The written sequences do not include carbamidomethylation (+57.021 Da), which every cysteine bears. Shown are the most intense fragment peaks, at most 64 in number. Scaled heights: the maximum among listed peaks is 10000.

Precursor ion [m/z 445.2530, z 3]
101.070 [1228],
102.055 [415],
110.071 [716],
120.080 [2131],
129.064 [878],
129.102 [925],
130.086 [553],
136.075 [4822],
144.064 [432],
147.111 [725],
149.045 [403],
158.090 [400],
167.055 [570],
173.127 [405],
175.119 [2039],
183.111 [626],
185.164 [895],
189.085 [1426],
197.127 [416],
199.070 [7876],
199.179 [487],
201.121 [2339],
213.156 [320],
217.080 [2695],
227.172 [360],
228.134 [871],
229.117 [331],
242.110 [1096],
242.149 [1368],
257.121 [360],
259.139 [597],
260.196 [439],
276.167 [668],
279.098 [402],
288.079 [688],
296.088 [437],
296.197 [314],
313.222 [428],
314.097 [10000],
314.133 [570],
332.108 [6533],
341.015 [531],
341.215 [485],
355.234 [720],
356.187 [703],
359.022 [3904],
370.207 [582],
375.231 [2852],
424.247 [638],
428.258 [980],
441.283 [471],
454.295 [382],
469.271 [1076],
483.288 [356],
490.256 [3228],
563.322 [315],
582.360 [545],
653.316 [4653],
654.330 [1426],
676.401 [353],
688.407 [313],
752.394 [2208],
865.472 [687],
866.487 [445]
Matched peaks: 101.070 -> a2, 129.064 -> b2, 136.075 -> Y immonium, 158.090 -> y1-NH3, 175.119 -> y1, 228.134 -> b3, 242.149 -> GAL internal, 259.139 -> y2-NH3, 276.167 -> y2, 341.215 -> VGAL internal, 355.234 -> GALL internal, 356.187 -> b5, 375.231 -> y3, 469.271 -> b6, 490.256 -> y4, 582.360 -> b7, 653.316 -> y5, 752.394 -> y6, 865.472 -> y7
Candidate sequences:
1. GAVGALLVYDVTR (99%)
Share of listed intensity explained: 34%
Backbone bonds with an ion: 10 of 12
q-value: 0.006
Measured neutral mass: 1332.737 Da
Residues whose order the peaks leave open: G1-A2, G4-A5

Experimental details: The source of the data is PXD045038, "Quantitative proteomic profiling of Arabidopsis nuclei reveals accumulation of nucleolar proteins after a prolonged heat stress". The sample was obtained from Arabidopsis thaliana. Experimental condition: strain: Col-0; material: seedling nuclei; time: 15-day-old seedlings; medium: MS medium with 1% sucrose; extract: nuclear protein extract. Cleavage enzyme: trypsin. Mass spectrometer used: Q Exactive Plus.